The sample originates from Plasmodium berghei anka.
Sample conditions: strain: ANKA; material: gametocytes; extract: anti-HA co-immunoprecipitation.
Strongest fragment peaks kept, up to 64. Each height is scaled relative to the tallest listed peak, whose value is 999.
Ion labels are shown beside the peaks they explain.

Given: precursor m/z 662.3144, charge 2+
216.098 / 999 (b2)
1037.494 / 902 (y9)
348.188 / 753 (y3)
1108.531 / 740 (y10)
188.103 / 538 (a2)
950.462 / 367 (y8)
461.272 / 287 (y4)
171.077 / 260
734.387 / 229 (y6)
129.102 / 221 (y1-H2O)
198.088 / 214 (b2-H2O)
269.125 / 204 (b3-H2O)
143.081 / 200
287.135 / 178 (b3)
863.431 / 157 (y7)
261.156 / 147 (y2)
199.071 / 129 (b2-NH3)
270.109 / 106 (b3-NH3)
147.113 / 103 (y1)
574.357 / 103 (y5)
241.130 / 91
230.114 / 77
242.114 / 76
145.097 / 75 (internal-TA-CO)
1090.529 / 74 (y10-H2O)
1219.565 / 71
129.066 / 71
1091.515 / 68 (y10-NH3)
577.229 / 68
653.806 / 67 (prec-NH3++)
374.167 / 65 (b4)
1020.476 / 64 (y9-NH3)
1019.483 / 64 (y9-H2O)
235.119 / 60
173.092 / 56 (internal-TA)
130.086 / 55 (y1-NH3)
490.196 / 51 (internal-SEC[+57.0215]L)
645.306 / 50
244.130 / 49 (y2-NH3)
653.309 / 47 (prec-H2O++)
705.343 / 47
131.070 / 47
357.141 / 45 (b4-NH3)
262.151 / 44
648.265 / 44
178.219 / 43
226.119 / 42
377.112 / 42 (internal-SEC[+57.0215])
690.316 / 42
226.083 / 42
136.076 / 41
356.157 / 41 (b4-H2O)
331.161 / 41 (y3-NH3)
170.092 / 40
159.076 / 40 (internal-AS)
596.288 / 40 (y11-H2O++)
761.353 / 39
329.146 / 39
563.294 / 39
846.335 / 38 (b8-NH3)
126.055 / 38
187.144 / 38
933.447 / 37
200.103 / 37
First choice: NTASSEC[+57.0215]LISNK - confident
Modifications: carbamidomethylation on C7; Elemental formula: C52H90N16O22S; Cleavages seen: 10 of 11; Order taken from the database: N1-T2